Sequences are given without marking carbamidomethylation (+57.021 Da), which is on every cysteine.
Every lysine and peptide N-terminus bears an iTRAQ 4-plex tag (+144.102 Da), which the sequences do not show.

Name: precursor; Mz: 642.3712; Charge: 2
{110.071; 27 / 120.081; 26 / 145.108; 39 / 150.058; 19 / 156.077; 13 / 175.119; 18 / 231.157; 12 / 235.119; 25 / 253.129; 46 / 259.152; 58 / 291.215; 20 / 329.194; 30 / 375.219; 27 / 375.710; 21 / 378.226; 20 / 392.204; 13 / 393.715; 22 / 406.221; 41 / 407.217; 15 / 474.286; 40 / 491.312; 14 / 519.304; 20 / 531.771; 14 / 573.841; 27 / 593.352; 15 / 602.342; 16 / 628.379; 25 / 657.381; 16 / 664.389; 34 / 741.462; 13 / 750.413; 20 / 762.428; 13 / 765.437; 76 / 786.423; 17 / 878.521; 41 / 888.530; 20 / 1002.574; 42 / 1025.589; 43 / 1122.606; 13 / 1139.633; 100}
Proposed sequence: NFLTAAIRPH, 0.99
Modified residues: only the fixed ones
Chemical formula: C56[13C]3H94N17[15N]O14
Error: +0.8 ppm
Cleavages seen: 8 of 9
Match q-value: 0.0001
Taxon: Mus musculus
Measured neutral mass: 1282.728 Da
Specificity: one end was not made by the enzyme
Assigned peaks:
| m/z | ion |
|---|---|
| 110.071 | immonium H |
| 120.081 | immonium F |
| 145.108 | cleaved tag |
| 156.077 | y1 |
| 231.157 | a1 |
| 235.119 | y2-H2O |
| 253.129 | y2 |
| 259.152 | b1 |
| 378.226 | a2 |
| 392.204 | y3-NH3 |
| 406.221 | b2 |
| 491.312 | a3 |
| 519.304 | b3 |
| 593.352 | y5 |
| 602.342 | b4-H2O |
| 664.389 | y6 |
| 762.428 | b6 |
| 765.437 | y7 |
| 878.521 | y8 |
| 1025.589 | y9 |

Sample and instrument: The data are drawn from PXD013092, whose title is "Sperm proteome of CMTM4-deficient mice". The sample was prepared from Mus musculus. Conditions of this sample: material: sperm; itraq mix: Cmtm4 knockout and wild type. The digestion used trypsin. The data come from Q Exactive.